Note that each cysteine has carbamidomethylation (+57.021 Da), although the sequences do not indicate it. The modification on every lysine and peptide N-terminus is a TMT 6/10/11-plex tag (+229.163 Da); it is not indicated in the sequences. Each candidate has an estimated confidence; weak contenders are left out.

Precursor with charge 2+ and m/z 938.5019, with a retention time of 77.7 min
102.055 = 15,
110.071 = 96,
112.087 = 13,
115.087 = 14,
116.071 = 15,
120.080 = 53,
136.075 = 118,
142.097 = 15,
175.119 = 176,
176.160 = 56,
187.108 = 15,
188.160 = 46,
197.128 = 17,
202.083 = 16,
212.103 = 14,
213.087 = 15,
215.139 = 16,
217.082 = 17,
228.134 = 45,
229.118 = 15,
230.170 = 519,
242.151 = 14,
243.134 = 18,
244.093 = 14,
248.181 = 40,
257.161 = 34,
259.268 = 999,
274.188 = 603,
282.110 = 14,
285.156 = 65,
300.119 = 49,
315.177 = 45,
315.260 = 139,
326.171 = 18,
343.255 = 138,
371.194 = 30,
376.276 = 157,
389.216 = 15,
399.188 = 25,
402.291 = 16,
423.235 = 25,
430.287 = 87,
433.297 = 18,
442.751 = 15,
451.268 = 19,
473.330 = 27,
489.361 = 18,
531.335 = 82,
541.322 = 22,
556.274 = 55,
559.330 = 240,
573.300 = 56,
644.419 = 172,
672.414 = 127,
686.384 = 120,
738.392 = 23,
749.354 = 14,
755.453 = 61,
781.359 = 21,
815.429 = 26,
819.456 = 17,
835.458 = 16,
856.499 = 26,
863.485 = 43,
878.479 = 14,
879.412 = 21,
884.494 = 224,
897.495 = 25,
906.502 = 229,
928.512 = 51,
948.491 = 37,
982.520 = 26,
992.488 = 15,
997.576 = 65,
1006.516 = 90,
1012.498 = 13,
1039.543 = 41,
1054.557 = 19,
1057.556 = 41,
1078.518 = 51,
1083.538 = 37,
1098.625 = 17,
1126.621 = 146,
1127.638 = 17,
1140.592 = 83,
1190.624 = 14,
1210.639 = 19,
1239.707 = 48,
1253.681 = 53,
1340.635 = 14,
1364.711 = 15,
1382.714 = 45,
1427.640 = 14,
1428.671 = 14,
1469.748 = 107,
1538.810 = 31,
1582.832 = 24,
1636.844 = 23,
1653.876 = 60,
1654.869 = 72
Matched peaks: 175.119 y1, 274.188 y2, 389.216 y3, 573.300 y5, 686.384 y6, 815.429 y7, 928.512 y8, 1057.556 y9, 343.255 b1, 430.287 b2, 559.330 b3, 672.414 b4, 819.456 b5, 948.491 b6, 1190.624 b8, 257.161 y2-NH3, 556.274 y5-NH3, 1039.543 y9-H2O, 1140.592 y10-CH4SO, 1253.681 y11-CH4SO, 1382.714 y12-CH4SO, 1469.748 y13-CH4SO, 541.322 b3-H2O, 755.453 b5-CH4SO, 884.494 b6-CH4SO, 997.576 b7-CH4SO, 1126.621 b8-CH4SO, 1239.707 b9-CH4SO, 1538.810 b12-CH4SO, 315.260 a1, 402.291 a2, 531.335 a3, 644.419 a4, 906.502 precursor-CH4SO++, 282.110 int PSD-H2O, 300.119 int PSD, 399.188 int PSDV, 102.055 Imm-E, 112.087 Imm-R-NH3, 230.170 cleaved tag
Top candidate: ISEIM[Oxidation]EIELPSDVR
ID confidence: 99%
Monoisotopic mass: 1874.9862 Da
Mass error: +1.6 ppm
Bond coverage: 12 of 13
Protein: Glycerol-3-phosphate dehydrogenase [NAD(P)+] (gpsA, P46919)
Protein's organism: Bacillus subtilis
Neutral mass: 1874.989 Da
Residues whose order the peaks leave open: P10-S11

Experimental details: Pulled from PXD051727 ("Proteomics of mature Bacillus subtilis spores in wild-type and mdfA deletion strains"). organism=Bacillus subtilis PY79. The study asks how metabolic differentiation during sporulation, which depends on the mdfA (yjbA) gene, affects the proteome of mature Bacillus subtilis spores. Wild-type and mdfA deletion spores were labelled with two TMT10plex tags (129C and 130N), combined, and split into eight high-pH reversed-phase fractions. The sample: strain: PY79; material: mature spores; extract: high pH reversed-phase peptide fraction; fraction: 2. Digestion of the proteins employed trypsin. Data acquired on Orbitrap Fusion.